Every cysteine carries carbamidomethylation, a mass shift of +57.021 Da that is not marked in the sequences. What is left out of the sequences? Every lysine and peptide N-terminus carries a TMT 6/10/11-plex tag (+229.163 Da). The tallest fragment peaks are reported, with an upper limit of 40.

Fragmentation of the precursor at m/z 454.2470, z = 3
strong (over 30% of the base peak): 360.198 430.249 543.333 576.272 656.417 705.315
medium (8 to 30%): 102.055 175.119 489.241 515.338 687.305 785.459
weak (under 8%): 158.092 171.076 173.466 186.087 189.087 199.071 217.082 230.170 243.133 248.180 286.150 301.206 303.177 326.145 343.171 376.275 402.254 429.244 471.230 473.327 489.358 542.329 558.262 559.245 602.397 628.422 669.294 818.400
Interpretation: AEILESEGQR
Confidence: near certain
Modified residues: only the fixed ones
Molecular formula: C54[13C]4H98N15[15N]O21
Calculated mass: 1359.7197 Da
Error: -0.4 ppm
Backbone bonds with an ion: 9 of 9
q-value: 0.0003
Source protein: Prohibitin-like protein (CTHT_0041710, G0SAB8)
Neutral mass: 1359.719 Da
Labelled peaks: 102.055 -> immonium E, 158.092 -> y1-NH3, 175.119 -> y1, 186.087 -> internal GQ, 189.087 -> internal ES-CO, 199.071 -> internal ES-H2O, 217.082 -> internal ES, 230.170 -> whole tag, 243.133 -> internal EI, 286.150 -> y2-NH3, 301.206 -> b1, 303.177 -> y2, 343.171 -> y3-NH3, 360.198 -> y3, 402.254 -> a2, 430.249 -> b2, 471.230 -> y4-H2O, 489.241 -> y4, 515.338 -> a3, 543.333 -> b3, 558.262 -> y5-H2O, 559.245 -> y5-NH3, 576.272 -> y5, 628.422 -> a4, 656.417 -> b4, 687.305 -> y6-H2O, 705.315 -> y6, 785.459 -> b5, 818.400 -> y7

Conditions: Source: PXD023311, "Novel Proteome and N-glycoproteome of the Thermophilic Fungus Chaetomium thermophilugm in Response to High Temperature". Organism of origin: Thermochaetoides thermophila. Sample details: strain: CGMCC 3.17990; material: mycelium; medium: CCM medium; time: 3 days growth; temperature: 30, 50 and 55 °C mixed in one TMT set; fraction: 1. Protease for the digest: trypsin. Measured on Q Exactive Plus (HCD).